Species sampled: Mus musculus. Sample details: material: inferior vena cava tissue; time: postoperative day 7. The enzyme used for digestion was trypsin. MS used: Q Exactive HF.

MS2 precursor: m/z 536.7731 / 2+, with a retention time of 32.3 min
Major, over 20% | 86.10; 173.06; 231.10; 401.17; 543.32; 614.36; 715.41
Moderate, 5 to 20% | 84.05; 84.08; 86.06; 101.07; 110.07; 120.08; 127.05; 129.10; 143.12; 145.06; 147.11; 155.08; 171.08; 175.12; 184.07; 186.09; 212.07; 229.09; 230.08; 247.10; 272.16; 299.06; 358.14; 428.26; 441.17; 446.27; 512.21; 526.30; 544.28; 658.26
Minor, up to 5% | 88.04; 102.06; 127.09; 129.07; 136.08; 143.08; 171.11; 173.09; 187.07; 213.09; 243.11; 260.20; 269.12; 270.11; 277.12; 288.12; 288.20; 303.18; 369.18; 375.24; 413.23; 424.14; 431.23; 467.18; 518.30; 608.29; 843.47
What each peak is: imm Q-NH3 84.05; imm L/I 86.10; a1 88.04; imm Q 101.07; a2 145.06; internal TA-H2O 155.08; b2 173.06; internal TA 173.09; y1 175.12; internal GQ 186.09; b3-H2O 212.07; b3 230.08; internal GGQ 243.11; y5²⁺ 272.16; y2 288.20; b4 358.14; y3 375.24; y8-H2O²⁺ 413.23; y4-H2O 428.26; b5-H2O 441.17; y4 446.27; b6-H2O 512.21; y5-NH3 526.30; y5 543.32; y6 614.36; y7 715.41; y8 843.47
Possible sequences:
- DGGQTAPASIR	99%
Mass error: +0.7 ppm | Intensity explained: 63% | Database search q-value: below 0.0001 | Source protein: Gelsolin (Gsn, P13020) | Measured neutral mass: 1071.532 Da